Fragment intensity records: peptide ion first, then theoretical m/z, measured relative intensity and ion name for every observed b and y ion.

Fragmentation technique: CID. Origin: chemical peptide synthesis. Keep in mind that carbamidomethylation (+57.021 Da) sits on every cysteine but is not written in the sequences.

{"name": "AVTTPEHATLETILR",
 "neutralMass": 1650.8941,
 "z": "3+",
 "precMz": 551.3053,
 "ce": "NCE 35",
 "peaks": {"171.113": [40, "b2"], "272.160": [10, "b3"], "288.203": [20, "y2"], "373.208": [20, "b4"], "401.287": [20, "y3"], "454.727": [20, "b9²⁺"], "502.335": [70, "y4"], "511.269": [30, "b10²⁺"], "527.306": [10, "y9²⁺"], "575.791": [40, "b11²⁺"], "626.314": [20, "b12²⁺"], "631.377": [50, "y5"], "640.354": [160, "y11²⁺"], "682.856": [20, "b13²⁺"], "690.878": [90, "y12²⁺"], "739.398": [10, "b14²⁺"], "741.402": [1000, "y13²⁺"], "744.461": [10, "y6"]}}

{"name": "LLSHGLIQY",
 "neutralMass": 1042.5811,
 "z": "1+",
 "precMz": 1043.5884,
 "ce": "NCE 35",
 "peaks": {"423.224": [40, "y3"], "451.266": [60, "b4"], "508.288": [250, "b5"], "536.308": [20, "y4"], "593.329": [140, "y5"], "621.372": [650, "b6"], "730.388": [240, "y6"], "734.456": [980, "b7"], "817.420": [320, "y7"], "862.515": [1000, "b8"], "930.504": [20, "y8"]}}

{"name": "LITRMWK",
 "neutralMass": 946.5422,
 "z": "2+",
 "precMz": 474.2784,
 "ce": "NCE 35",
 "peaks": {"147.113": [61, "y1"], "227.175": [121, "b2"], "333.192": [61, "y2"], "361.194": [121, "y5²⁺"], "417.736": [788, "y6²⁺"], "464.233": [151, "y3"], "484.324": [61, "b4"], "615.365": [151, "b5"], "620.334": [30, "y4"], "721.381": [1000, "y5"], "801.444": [485, "b6"], "834.465": [91, "y6"]}}

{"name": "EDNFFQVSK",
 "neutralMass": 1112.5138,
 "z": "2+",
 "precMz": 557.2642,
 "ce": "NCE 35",
 "peaks": {"234.145": [300, "y2"], "245.077": [30, "b2"], "333.213": [330, "y3"], "359.120": [30, "b3"], "435.229": [50, "y7²⁺"], "461.272": [730, "y4"], "506.188": [70, "b4"], "608.340": [1000, "y5"], "653.257": [40, "b5"], "755.409": [200, "y6"], "781.315": [30, "b6"], "869.452": [140, "y7"], "880.384": [50, "b7"], "967.416": [20, "b8"]}}

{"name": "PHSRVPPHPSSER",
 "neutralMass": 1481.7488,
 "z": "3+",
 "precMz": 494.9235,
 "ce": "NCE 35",
 "peaks": {"175.119": [30, "y1"], "235.119": [90, "b2"], "288.143": [180, "y5²⁺"], "337.690": [90, "b6²⁺"], "356.672": [20, "y6²⁺"], "386.217": [250, "b7²⁺"], "391.194": [30, "y3"], "405.199": [30, "y7²⁺"], "453.725": [60, "y8²⁺"], "454.746": [1000, "b8²⁺"], "478.226": [110, "y4"], "503.272": [20, "b9²⁺"], "575.278": [960, "y5"], "577.320": [90, "b5"], "581.310": [20, "y10²⁺"], "624.826": [320, "y11²⁺"], "654.826": [110, "b12²⁺"], "674.373": [30, "b6"], "693.355": [110, "y12²⁺"], "712.337": [40, "y6"], "771.426": [10, "b7"], "809.390": [30, "y7"], "908.485": [100, "b8"]}}

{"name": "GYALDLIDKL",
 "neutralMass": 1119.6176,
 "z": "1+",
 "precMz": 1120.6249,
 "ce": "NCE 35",
 "peaks": {"375.224": [80, "y3"], "405.213": [110, "b4"], "488.308": [150, "y4"], "520.240": [360, "b5"], "601.392": [380, "y5"], "633.324": [1000, "b6"], "716.419": [180, "y6"], "746.408": [910, "b7"], "829.503": [150, "y7"], "861.435": [520, "b8"], "900.540": [170, "y8"], "989.530": [280, "b9"], "1063.603": [10, "y9"]}}

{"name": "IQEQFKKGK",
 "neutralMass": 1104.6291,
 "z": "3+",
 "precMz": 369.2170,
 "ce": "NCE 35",
 "peaks": {"204.134": [11, "y2"], "242.150": [202, "b2"], "304.200": [11, "y5²⁺"], "332.229": [34, "y3"], "432.751": [1000, "y7²⁺"], "451.758": [11, "b7²⁺"], "460.324": [34, "y4"], "480.269": [202, "b8²⁺"], "496.780": [910, "y8²⁺"]}}

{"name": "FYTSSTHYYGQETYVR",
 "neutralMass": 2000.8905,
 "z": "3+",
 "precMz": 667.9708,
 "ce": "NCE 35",
 "peaks": {"274.187": [10, "y2"], "311.139": [90, "b2"], "334.174": [70, "y5²⁺"], "412.187": [30, "b3"], "437.251": [30, "y3"], "508.246": [10, "y8²⁺"], "538.298": [70, "y4"], "575.746": [30, "b9²⁺"], "586.251": [60, "b5"], "589.777": [20, "y9²⁺"], "604.256": [50, "b10²⁺"], "687.298": [10, "b6"], "708.831": [30, "y11²⁺"], "732.807": [30, "b12²⁺"], "752.347": [50, "y12²⁺"], "783.331": [40, "b13²⁺"], "795.400": [70, "y6"], "824.357": [20, "b7"], "846.387": [1000, "y14²⁺"], "852.421": [70, "y7"], "927.918": [70, "y15²⁺"], "987.421": [10, "b8"], "1015.484": [10, "y8"], "1150.484": [10, "b9"]}}

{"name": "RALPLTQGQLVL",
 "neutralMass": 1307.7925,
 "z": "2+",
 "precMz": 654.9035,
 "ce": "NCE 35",
 "peaks": {"231.170": [30, "y2"], "341.230": [90, "b3"], "483.280": [40, "b9²⁺"], "529.334": [20, "y5"], "539.822": [580, "b10²⁺"], "551.366": [70, "b5"], "589.356": [1000, "b11²⁺"], "758.441": [40, "y7"], "780.473": [40, "b7"], "837.494": [30, "b8"], "965.553": [50, "b9"], "968.578": [90, "y9"], "1078.637": [110, "b10"], "1177.705": [20, "b11"]}}

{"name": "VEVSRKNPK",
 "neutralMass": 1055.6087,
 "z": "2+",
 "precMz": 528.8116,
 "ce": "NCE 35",
 "peaks": {"229.118": [270, "b2"], "244.166": [430, "y2"], "328.187": [50, "b3"], "350.211": [30, "b6²⁺"], "358.208": [150, "y3"], "365.222": [50, "y6²⁺"], "407.233": [180, "b7²⁺"], "415.219": [1000, "b4"], "455.759": [130, "b8²⁺"], "479.277": [160, "y8²⁺"], "486.303": [130, "y4"], "571.320": [110, "b5"], "642.405": [60, "y5"], "699.415": [380, "b6"], "729.437": [170, "y6"], "813.458": [940, "b7"], "828.505": [250, "y7"], "910.510": [10, "b8"], "957.548": [20, "y8"]}}